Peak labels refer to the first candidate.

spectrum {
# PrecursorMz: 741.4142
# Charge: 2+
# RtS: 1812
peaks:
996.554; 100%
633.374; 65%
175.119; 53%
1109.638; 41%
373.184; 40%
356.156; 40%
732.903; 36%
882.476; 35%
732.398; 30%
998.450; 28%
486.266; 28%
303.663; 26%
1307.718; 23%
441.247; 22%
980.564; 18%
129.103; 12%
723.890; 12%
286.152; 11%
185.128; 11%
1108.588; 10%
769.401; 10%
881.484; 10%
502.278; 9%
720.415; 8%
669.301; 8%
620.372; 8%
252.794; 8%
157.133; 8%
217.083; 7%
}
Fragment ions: 996.55 is y9, 633.37 is y11(2+), 175.12 is y1, 1109.64 is y10, 373.18 is b3, 356.16 is b3-17, 732.90 is precursor-17(2+), 882.48 is y8-17, 732.40 is precursor-18(2+), 486.27 is b4, 1307.72 is b12, 441.25 is b8(2+), 980.56 is b9, 286.15 is y2-17, 881.48 is b8, 502.28 is y4, 217.08 is b2
ID: SERLPANLVQAQR - 0.99
PTMs: none
Explained intensity: 79%
Bonds covered: 6 of 12
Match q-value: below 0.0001
Residues the ladder does not order: S1-E2, P5-L8, Q10-Q12

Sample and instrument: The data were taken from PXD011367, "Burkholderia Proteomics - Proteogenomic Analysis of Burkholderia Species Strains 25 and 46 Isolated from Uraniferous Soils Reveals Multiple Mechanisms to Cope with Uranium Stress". This one is from Burkholderia sp. H5.7(2011). Experimental condition: strain: SRS-46; genome: SAMN08567954; material: cells; treatment: uranyl nitrate; dose: 1000 µM uranium; time: 1 day; medium: 4 M medium with 0.04% yeast extract. Digestion protease: trypsin. MS/MS acquired on Q Exactive.